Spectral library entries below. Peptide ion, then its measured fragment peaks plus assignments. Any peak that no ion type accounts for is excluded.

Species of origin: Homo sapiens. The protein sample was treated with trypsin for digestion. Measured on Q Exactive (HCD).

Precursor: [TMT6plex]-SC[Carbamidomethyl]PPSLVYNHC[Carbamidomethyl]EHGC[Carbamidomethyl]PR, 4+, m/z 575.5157
'110.071' '156' [immonium H], '136.075' '96' [immonium Y], '173.128' '48' [int. SL-CO], '175.119' '75' [y1], '201.123' '48' [int. SL],
'230.170' '88' [intact tag], '252.109' '56' [int. NH], '255.145' '62' [y2-NH3], '272.172' '86' [y2], '280.166' '26' [int. PSL-H2O],
'298.097' '35' [int. HC[Carbamidomethyl]], '298.176' '29' [int. PSL], '317.202' '93' [b1], '415.173' '42' [y3-NH3], '432.202' '41' [y3],
'449.239' '162' [a2], '458.181' '47' [y7²⁺], '459.222' '47' [b2-H2O], '477.234' '1000' [b2], '489.224' '174' [y4],
'526.711' '227' [y8²⁺], '583.733' '101' [y9²⁺], '626.283' '226' [y5], '656.752' '77' [y10-NH3²⁺], '665.265' '130' [y10²⁺],
'706.287' '26' [y11-NH3²⁺], '714.799' '99' [y11²⁺], '730.378' '38' [a5], '737.314' '29' [y6-H2O], '740.362' '142' [b5-H2O],
'755.326' '149' [y6], '758.372' '181' [b5], '814.859' '37' [y13²⁺], '843.461' '33' [a6], '871.457' '87' [b6],
'898.329' '30' [y7-NH3], '915.357' '272' [y7], '1052.416' '130' [y8], '1166.460' '99' [y9], '1329.525' '63' [y10]
Estimated confidence: 99%

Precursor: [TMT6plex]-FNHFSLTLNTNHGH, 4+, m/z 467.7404
'110.071' '1000' [immonium H], '120.081' '804' [immonium F], '156.077' '281' [y1], '173.128' '302' [int. SL-CO], '195.088' '145' [y2-H2O],
'201.123' '154' [int. SL], '213.098' '387' [y2], '230.170' '477' [intact tag], '306.161' '86' [b3-NH3²⁺], '314.674' '443' [b3²⁺],
'350.157' '186' [y3], '377.239' '248' [b1], '388.209' '265' [b4²⁺], '414.206' '94' [y11³⁺], '422.719' '555' [b5-H2O²⁺],
'423.213' '169' [b5-NH3²⁺], '431.724' '662' [b5²⁺], '463.288' '88' [a2], '479.262' '161' [b6-H2O²⁺], '491.282' '912' [b2],
'529.785' '255' [b7-H2O²⁺], '538.792' '74' [b7²⁺], '600.347' '201' [a3], '611.314' '85' [b3-NH3], '628.341' '495' [b3],
'662.265' '77' [y6-NH3], '775.410' '75' [b4]
Estimated confidence: 99%

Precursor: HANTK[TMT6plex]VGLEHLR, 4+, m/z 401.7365
'102.055' '106' [immonium E], '110.071' '1000' [immonium H], '158.092' '124' [y1-NH3], '175.119' '893' [y1], '213.135' '337' [y3²⁺],
'223.156' '172' [int. HL-CO], '230.170' '867' [intact tag], '249.098' '279' [int. EH-H2O], '251.150' '208' [int. HL], '267.109' '202' [int. EH],
'268.651' '101' [y4-H2O²⁺], '271.177' '147' [y2-NH3], '288.203' '746' [y2], '362.183' '75' [int. LEH-H2O], '362.709' '127' [y6²⁺],
'380.193' '118' [int. LEH], '382.718' '65' [b5-NH3²⁺], '408.236' '198' [y3-NH3], '425.262' '808' [y3], '431.759' '122' [b6-H2O²⁺],
'437.215' '118' [int. GLEH], '536.293' '167' [y4-H2O], '554.305' '481' [y4], '667.390' '116' [y5], '706.400' '70' [y6-H2O],
'707.386' '77' [y6-NH3], '724.412' '723' [y6], '823.480' '318' [y7]
Estimated confidence: 99%

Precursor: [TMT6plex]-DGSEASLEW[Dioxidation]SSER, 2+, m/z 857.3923
'112.087' '71' [immonium R-NH3], '158.093' '194' [y1-NH3], '175.119' '789' [y1], '189.087' '68' [int. SE-CO], '217.082' '112' [int. SE],
'230.171' '388' [intact tag], '243.134' '70' [int. LE], '287.136' '101' [y2-NH3], '304.162' '113' [y2], '306.109' '69' [int. W[Dioxidation]S],
'345.198' '480' [b1], '374.168' '119' [y3-NH3], '391.194' '135' [y3], '402.219' '128' [b2], '461.203' '85' [y4-NH3],
'461.257' '146' [a3], '478.226' '184' [y4], '489.252' '211' [b3], '590.300' '261' [a4], '618.295' '587' [b4],
'661.338' '89' [a5], '679.269' '1000' [y5-NH3], '689.332' '420' [b5], '696.296' '280' [y5], '748.370' '154' [a6],
'758.354' '296' [b6-H2O], '776.364' '662' [b6], '825.339' '87' [y6], '848.389' '166' [p-H2O²⁺], '861.453' '145' [a7],
'871.437' '125' [b7-H2O], '889.448' '245' [b7], '938.423' '97' [y7], '990.495' '71' [a8], '1018.492' '229' [b8],
'1025.455' '164' [y8], '1096.491' '294' [y9], '1225.535' '81' [y10], '1236.560' '68' [b9], '1312.565' '70' [y11],
'1351.576' '93' [y12-H2O], '1369.587' '703' [y12]
Estimated confidence: 90%